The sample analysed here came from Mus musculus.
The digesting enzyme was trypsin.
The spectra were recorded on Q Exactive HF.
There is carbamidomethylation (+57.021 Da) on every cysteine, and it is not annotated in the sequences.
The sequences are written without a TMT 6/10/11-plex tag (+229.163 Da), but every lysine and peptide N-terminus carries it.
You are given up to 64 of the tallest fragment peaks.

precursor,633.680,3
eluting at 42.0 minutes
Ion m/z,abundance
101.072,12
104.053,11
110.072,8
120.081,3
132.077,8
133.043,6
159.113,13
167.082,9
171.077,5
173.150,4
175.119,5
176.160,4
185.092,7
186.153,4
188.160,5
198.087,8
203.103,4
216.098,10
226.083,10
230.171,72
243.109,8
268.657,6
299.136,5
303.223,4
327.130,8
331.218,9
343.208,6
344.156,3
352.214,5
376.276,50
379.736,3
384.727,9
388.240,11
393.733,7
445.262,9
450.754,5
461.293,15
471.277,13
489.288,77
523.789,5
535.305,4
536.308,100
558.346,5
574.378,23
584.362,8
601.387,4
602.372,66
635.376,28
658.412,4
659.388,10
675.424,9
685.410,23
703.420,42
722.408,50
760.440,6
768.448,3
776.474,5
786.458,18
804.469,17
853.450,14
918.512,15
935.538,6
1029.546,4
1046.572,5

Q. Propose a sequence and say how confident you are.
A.
#1 TGTLTTNQMSVCK (prob. 99%)

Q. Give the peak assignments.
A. 101.072: Imm-Q, 104.053: Imm-M, 133.043: Imm-C(cam), 185.092: internal TT-18, 198.087: internal TN-18, 203.103: internal TT, 216.098: internal TN, 230.171: cleaved tag, 243.109: internal NQ, 268.657: y2^2, 303.223: a1, 331.218: b1, 344.156: internal TNQ, 376.276: y1, 388.240: b2, 461.293: a3, 471.277: b3-18, 489.288: b3, 536.308: y2, 574.378: a4, 584.362: b4-18, 602.372: b4, 635.376: y3, 675.424: a5, 685.410: b5-18, 703.420: b5, 722.408: y4, 776.474: a6, 786.458: b6-18, 804.469: b6, 853.450: y5, 918.512: b7, 1029.546: b8-17, 1046.572: b8

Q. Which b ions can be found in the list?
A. b1, b2, b3, b4, b5, b6, b7 and b8.

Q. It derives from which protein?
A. Sarcoplasmic/endoplasmic reticulum calcium ATPase 1 (Atp2a1, Q8R429), residues 353 to 365.

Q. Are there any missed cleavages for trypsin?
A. No site was missed.